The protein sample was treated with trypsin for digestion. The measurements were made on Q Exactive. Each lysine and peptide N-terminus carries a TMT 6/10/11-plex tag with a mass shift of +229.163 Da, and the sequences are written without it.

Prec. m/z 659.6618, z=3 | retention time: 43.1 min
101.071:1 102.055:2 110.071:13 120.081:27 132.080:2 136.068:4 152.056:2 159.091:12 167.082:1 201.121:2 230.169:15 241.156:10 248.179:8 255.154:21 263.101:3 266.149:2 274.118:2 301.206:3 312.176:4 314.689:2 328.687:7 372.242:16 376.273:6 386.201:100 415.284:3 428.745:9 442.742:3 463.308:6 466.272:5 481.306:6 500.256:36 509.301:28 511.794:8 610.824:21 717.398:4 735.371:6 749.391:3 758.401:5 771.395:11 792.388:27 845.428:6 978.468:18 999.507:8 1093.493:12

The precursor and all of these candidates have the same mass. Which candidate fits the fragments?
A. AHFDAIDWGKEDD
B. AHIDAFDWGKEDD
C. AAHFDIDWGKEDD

Answer: C

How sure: 99%
Fragment matches: b5 2+ = 386.201; b7 2+ = 500.256; b3 = 509.301; immonium F = 120.081; y5 = 792.388; b3 2+ = 255.154; y6 = 978.468; b2 = 372.242; cleaved tag = 230.169; immonium H = 110.071; y7 = 1093.493; immonium W = 159.091; b5 = 771.395; b7 = 999.507; b4 2+ = 328.687; a3 = 481.306; y4 = 735.371; b6 2+ = 442.742; internal-FD = 263.101; internal-GK = 415.284; b1 = 301.206; immonium E = 102.055